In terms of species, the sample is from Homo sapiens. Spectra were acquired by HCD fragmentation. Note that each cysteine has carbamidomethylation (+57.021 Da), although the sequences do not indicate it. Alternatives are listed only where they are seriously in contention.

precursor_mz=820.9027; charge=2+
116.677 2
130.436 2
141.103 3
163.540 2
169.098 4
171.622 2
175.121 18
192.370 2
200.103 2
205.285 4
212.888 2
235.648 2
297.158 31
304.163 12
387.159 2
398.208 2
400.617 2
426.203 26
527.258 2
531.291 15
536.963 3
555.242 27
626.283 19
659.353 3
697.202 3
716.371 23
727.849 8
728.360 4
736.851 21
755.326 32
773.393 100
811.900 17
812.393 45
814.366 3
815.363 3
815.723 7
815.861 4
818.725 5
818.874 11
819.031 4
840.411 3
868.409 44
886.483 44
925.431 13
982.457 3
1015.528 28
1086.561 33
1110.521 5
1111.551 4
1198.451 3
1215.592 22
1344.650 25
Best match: PAQEEAELGGQNLER (confident)
Modified residues: none
Calculated mass: 1639.7802 Da
Order not shown by the fragments: P1-A2, N12-L13
Assigned peaks:
773.393,y7+
812.393,p-NH3++
886.483,y8+
868.409,b8+
1086.561,y10+
755.326,b7+
297.158,b3+
1015.528,y9+
555.242,b5+
426.203,b4+
1344.650,y12+
716.371,y6+
1215.592,y11+
736.851,y13++
626.283,b6+
175.121,y1+
811.900,p-H2O++
531.291,y4+
925.431,b9+
304.163,y2+
727.849,y13-H2O++
1110.521,b11+
169.098,b2+
659.353,y5+
982.457,b10+
141.103,a2+
840.411,a8+
398.208,a4+
200.103,int. AQ